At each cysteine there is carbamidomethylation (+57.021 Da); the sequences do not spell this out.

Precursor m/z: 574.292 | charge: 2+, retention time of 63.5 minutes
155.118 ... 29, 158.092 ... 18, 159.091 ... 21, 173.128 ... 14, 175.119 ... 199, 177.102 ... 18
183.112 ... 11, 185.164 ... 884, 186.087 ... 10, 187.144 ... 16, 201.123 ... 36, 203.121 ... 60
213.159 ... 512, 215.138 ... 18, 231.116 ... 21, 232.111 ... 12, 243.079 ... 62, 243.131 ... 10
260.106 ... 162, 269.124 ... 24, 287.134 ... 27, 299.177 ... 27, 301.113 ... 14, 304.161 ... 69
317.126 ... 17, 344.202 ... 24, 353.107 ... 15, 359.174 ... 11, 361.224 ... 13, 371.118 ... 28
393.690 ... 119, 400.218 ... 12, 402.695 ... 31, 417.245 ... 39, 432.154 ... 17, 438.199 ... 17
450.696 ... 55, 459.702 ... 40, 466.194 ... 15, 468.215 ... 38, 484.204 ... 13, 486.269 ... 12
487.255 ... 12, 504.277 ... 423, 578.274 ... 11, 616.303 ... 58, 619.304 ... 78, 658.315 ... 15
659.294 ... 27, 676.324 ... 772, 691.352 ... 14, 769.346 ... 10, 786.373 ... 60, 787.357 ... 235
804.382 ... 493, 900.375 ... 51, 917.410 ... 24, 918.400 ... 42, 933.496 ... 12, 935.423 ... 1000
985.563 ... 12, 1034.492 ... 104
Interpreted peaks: y1-NH3 158.09 | int(SL-CO) 173.13 | y1 175.12 | int(SL-H2O) 183.11 | a2 185.16 | int(QG) 186.09 | int(SL) 201.12 | int(VM-CO) 203.12 | b2 213.16 | int(LE-CO) 215.14 | int(VM) 231.12 | int(MQ-CO) 232.11 | int(LE) 243.13 | int(MQ) 260.11 | y2-NH3 287.13 | int(QGD) 301.11 | y2 304.16 | int(MQG) 317.13 | b3 344.20 | int(VMQ) 359.17 | y7-H2O 2+ 393.69 | y3-NH3 400.22 | y7 2+ 402.70 | y3 417.25 | int(MQGD) 432.15 | y8-NH3 2+ 459.70 | y8 2+ 468.22 | y4-H2O 486.27 | y4-NH3 487.26 | y4 504.28 | y5 619.30 | y6-H2O 658.32 | y6-NH3 659.29 | y6 676.32 | y7-H2O 786.37 | y7-NH3 787.36 | y7 804.38 | y8-H2O 917.41 | y8-NH3 918.40 | y8 935.42 | y9 1034.49
Assignment: LVMQGDSLER - very high, 99%
Modified residues: none
Chemical formula: C47H82N14O17S
Calculated mass: 1146.5703 Da
Backbone bonds with an ion: 9 of 9
Organism: Ruegeria pomeroyi
Measured neutral mass: 1146.569 Da

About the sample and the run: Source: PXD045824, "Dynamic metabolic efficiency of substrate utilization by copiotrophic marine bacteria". Organisms in this study: Alteromonas macleodii and Ruegeria pomeroyi DSS-3. Recorded for this sample: strain: DSS-3; material: cells; medium: acetate. Proteins were subjected to digestion with trypsin. Measured on Orbitrap Fusion.